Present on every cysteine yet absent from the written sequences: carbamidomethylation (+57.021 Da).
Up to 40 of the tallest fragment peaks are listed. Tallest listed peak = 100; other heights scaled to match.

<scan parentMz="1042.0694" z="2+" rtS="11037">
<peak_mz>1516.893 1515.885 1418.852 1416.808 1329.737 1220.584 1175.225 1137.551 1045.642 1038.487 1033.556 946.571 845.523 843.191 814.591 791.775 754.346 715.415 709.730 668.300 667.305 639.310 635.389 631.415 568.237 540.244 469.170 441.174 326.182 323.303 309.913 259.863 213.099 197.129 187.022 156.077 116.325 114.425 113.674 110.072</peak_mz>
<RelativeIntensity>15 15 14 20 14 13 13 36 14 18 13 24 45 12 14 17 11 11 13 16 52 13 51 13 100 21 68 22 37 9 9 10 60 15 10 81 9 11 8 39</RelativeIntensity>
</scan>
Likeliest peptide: TDDHVVSGNLVTPLPVILGH
Reliability: 99%
Modifications: none; Elemental formula: C93H151N25O29; Calculated monoisotopic mass: 2082.1110 Da; Precursor mass error: +6.4 ppm; Explained intensity: 79%; Precursor neutral mass: 2082.124 Da
Labelled peaks: 156.077 [y1 +H], 213.099 [y2 +G], 326.182 [y3 +L], 635.389 [y6 +PVI], 845.523 [y8 +PL], 946.571 [y9 +T], 1045.642 [y10 +V], 1416.808 [y14], 1515.885 [y15 +V], 469.170 [b4], 568.237 [b5 +V], 667.305 [b6 +V], 754.346 [b7 +S], 1038.487 [b10 +GNL], 1137.551 [b11 +V], 1220.584 [b12-H2O], 441.174 [a4], 540.244 [a5], 639.310 [a6], 1033.556 [precursor-NH3++], 197.129 [int(PV)], 110.072 [imm. H], 1516.893 [y15 13C]

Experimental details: The sample is from Homo sapiens. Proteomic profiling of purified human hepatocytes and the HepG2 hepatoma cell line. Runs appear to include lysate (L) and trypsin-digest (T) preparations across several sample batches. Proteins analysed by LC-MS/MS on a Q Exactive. Experimental condition: method: Q Exactive, LC-MS/MS. Ions fragmented via HCD.